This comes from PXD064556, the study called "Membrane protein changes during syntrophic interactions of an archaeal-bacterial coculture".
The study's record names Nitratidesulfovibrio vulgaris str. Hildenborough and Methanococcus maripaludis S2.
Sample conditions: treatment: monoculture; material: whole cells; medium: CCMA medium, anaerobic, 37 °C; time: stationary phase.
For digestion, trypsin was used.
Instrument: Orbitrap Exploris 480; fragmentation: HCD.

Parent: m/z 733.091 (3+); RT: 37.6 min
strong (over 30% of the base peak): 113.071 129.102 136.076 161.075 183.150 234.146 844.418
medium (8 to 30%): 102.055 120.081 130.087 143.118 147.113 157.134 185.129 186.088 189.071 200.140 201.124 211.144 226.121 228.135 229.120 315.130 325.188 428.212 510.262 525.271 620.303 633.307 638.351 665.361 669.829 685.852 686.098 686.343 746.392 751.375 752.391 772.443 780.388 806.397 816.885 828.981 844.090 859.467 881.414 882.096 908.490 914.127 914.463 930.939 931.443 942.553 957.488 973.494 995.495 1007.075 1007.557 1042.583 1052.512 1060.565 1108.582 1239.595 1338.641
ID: IAENLLNELNISIKDIKEK [0.90]
Modified residues: none
Chemical formula: C97H169N25O32
Calculated monoisotopic mass: 2196.2365 Da
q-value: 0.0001
Protein: RNA binding S1 (MMP1127, Q6LY64)
Protein positions: 562-580
Organism: Methanococcus maripaludis
Order not fixed by the main ion series: N7-E18
Fragment assignments: {"y1-H2O": 129.102, "y14++": 828.981, "y1": 147.113, "y13++": 772.443, "b2": 185.129, "E immonium": 102.055, "y18++": 1042.583, "a2": 157.134, "b4": 428.212, "y16++": 942.553, "y17++": 1007.075, "y1-NH3": 130.087}
Probably mixed in: GMPLNAELNKVEMYVSDEKDFNAVSK/4 at m/z 732.86, with b2 189.071, y2 234.146, y6 665.361, y7 780.388, y8 908.490, y11 1239.595